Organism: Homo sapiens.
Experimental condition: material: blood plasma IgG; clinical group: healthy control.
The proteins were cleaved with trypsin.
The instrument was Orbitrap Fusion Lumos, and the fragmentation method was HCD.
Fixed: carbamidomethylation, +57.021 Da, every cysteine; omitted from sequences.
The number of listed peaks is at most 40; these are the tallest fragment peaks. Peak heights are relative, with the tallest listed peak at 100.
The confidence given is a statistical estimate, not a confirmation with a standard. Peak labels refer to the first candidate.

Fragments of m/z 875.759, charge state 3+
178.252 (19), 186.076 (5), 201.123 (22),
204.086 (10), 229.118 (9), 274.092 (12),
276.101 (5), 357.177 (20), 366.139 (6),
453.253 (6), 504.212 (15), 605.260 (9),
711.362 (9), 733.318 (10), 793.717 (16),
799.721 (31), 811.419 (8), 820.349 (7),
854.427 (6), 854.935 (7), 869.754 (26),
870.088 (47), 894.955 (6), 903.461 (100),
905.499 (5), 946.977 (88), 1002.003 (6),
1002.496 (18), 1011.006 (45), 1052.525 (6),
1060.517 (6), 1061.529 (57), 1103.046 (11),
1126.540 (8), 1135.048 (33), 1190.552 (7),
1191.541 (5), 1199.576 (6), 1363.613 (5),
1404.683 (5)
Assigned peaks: 201.123 -> a2; 229.118 -> b2; 276.101 -> int(QM[+15.9949]); 357.177 -> b3; 453.253 -> y7^2; 504.212 -> b4; 605.260 -> b5; 711.362 -> y13^2; 733.318 -> b6; 799.721 -> y22^3; 811.419 -> y15^2; 820.349 -> b7; 854.427 -> precursor-CH4SO^3; 854.935 -> y16^2; 869.754 -> precursor-H2O^3; 870.088 -> precursor-NH3^3; 894.955 -> y17-NH3^2; 903.461 -> y17^2; 905.499 -> y7; 946.977 -> y18^2; 1002.003 -> y19-H2O^2; 1011.006 -> y19^2; 1052.525 -> y20-H2O^2; 1060.517 -> y9-NH3; 1061.529 -> y20^2; 1103.046 -> y21-CH4SO^2; 1126.540 -> y21-NH3^2; 1135.048 -> y21^2; 1404.683 -> y13-NH3
Peptide call: DIQM[+15.9949]TQSPSSLSASVGDRVTITCR (0.90)
PTMs: oxidation on M4
Backbone bonds with an ion: 10 of 23
Precursor neutral mass: 2624.255 Da
Order not fixed by the main ion series: D1-I2, S10-L11, S12-D17, R18-R24